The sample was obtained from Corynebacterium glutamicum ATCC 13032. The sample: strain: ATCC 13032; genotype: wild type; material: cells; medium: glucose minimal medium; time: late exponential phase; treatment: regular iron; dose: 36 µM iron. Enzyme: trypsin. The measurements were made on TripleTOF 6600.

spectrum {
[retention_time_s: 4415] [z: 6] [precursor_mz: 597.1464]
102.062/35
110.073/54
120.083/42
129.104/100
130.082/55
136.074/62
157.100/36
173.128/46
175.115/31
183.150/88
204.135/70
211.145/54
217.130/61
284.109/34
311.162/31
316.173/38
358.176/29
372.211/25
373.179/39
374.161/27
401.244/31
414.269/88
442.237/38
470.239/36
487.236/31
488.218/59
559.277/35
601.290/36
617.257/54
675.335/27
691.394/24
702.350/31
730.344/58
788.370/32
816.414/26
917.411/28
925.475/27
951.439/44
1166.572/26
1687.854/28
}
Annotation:
* 204.135 = y2 +GK
* 414.269 = y4 +PL
* 211.145 = b2 +IP
* 601.290 = b6
* 730.344 = b7 +E
* 1687.854 = b31^2+
* 129.104 = y1-18
* 183.150 = a2
* 702.350 = a7
* 617.257 = PFAGDE internal
* 110.073 = Imm-H
* 120.083 = Imm-F
* 136.074 = Imm-Y
Best match: IPFAGDELGSSLEQAVRDYPNHRPADISKPLGK
Confidence in the match: about even
Also possible: none close